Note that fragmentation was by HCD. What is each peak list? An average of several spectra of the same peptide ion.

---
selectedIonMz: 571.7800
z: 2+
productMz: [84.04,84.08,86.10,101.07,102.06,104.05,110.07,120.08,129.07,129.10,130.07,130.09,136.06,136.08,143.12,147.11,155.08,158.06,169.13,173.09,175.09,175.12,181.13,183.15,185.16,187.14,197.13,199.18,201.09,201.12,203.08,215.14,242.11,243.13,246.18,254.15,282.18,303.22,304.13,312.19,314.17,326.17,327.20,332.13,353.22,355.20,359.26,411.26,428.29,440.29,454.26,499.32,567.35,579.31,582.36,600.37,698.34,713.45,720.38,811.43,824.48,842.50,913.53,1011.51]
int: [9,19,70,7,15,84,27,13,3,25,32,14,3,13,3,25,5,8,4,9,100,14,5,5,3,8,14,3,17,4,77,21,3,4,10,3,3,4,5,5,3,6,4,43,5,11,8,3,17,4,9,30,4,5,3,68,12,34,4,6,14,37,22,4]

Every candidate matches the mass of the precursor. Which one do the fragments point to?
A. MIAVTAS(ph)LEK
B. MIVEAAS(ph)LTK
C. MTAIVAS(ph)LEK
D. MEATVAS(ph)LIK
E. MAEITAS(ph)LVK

E - MAEITAS(ph)LVK.

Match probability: 98%
Peak annotations: 147.11 = y1 | 246.18 = y2 | 359.26 = y3 | 698.34 = y6 | 811.43 = y7 | 1011.51 = y9 | 203.08 = b2 | 332.13 = b3 | 129.10 = y1-H2O | 130.09 = y1-NH3 | 428.29 = y4-H3PO4 | 499.32 = y5-H3PO4 | 600.37 = y6-H3PO4 | 713.45 = y7-H3PO4 | 842.50 = y8-H3PO4 | 913.53 = y9-H3PO4 | 175.09 = a2 | 304.13 = a3 | 155.08 = int TA-H2O | 173.09 = int TA | 187.14 = int IT-CO | 197.13 = int IT-H2O | 201.09 = int AE | 215.14 = int IT | 243.13 = int EI | 314.17 = int AEI | 84.04 = immonium E-H2O | 84.08 = immonium K-NH3 | 86.10 = immonium L/I | 102.06 = immonium E | 104.05 = immonium M